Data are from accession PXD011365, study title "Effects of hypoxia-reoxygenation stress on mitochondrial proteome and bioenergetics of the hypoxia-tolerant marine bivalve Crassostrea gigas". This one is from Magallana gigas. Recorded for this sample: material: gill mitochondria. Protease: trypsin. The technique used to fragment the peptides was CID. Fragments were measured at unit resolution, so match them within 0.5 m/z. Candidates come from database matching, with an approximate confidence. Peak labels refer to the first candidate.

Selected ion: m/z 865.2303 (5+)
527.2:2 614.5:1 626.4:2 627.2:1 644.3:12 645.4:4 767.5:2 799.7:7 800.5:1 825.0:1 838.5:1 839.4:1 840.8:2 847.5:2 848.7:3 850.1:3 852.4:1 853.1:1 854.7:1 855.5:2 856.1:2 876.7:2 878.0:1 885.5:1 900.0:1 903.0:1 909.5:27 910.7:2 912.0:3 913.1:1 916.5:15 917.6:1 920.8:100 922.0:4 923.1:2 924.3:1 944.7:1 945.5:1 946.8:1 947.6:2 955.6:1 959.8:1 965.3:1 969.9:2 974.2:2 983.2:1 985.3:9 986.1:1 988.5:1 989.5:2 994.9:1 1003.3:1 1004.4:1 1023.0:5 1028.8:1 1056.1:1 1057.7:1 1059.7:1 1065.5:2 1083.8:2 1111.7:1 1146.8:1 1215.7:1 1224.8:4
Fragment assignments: 909.5 y24(3+), 985.3 y26(3+), 644.3 b6, 626.4 b6-H2O, 627.2 b6-H2O 13C, 645.4 b6 13C
Suggested sequence: WSGVDVPGSPFQINIVDTQQELEQVLHDASFAQSSVTHR 60%
Neutral mass: 4321.115 Da